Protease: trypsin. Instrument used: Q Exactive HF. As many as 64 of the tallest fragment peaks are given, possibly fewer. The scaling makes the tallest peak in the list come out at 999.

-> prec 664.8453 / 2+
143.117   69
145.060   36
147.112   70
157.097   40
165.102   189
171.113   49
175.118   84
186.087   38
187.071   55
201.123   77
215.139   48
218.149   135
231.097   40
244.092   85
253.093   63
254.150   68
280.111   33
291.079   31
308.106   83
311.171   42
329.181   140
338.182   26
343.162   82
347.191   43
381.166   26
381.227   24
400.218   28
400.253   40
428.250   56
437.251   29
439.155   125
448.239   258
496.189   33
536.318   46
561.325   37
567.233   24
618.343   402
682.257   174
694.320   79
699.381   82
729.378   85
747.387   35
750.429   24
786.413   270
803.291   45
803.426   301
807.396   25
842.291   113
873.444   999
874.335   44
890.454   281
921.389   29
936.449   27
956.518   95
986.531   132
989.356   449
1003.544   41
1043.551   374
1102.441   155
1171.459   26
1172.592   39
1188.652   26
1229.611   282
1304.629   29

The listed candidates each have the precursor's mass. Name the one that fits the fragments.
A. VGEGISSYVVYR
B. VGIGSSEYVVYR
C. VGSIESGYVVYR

A, i.e. VGEGISSYVVYR. b and y ions with a match: 13 for A, 8 for B and 8 for C.

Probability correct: 99%
Labelled peaks: 873.444 y7, 1043.551 y9, 1229.611 y11, 786.413 y6, 986.531 y8, 244.092 int(GEG), 175.118 y1, 699.381 y5, 343.162 b4, 536.318 y4, 157.097 b2, 1172.592 y10, 437.251 y3, 338.182 y2
Further peaks fit a co-eluting peptide: FC(+57.02)GWHDADLSGQGITEAK (3+), giving 147.112 y1, 218.149 y2, 308.106 b2, 347.191 y3, 448.239 y4, 561.325 y5, 618.343 y6, 803.291 b6, 803.426 y8, 890.454 y9, 989.356 b8, 1003.544 y10, 1102.441 b9, 1304.629 y13